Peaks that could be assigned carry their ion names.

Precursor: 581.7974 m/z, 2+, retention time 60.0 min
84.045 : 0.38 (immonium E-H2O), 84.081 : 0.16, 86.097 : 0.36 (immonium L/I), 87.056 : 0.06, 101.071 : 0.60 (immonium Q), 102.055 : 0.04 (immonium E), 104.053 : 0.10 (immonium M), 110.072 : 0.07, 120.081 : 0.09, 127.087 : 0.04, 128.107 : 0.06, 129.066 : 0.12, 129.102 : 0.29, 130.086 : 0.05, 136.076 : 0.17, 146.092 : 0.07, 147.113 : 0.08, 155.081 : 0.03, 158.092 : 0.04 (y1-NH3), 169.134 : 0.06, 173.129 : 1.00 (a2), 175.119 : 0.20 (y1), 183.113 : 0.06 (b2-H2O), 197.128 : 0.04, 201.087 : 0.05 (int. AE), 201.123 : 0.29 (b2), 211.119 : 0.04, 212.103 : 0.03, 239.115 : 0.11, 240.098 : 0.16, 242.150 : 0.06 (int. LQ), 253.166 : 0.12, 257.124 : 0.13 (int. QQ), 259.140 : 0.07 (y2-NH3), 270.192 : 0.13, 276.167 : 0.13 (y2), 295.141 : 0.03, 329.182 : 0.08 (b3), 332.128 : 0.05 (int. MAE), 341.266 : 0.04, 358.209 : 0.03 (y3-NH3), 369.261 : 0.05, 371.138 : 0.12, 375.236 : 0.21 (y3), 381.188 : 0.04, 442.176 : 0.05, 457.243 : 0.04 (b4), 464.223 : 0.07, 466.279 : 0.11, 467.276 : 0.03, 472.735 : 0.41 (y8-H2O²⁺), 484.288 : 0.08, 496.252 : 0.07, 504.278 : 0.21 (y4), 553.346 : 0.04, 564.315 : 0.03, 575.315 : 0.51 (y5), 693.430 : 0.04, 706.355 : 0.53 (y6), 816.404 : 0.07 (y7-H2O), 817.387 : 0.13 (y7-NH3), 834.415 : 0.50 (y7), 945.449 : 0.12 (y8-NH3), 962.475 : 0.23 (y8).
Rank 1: SLQQMAEVTR
How sure: 0.99
Modified residues: none | Calculated monoisotopic mass: 1161.5812 Da | Bond coverage: 8 of 9 | Source protein: Glucosidase 2 subunit beta (PRKCSH, P14314) | Position in protein: 126-135 | Protein's organism: Homo sapiens | Order not shown by the fragments: S1-L2

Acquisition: The biological material was derived from Homo sapiens. Fragmented by HCD.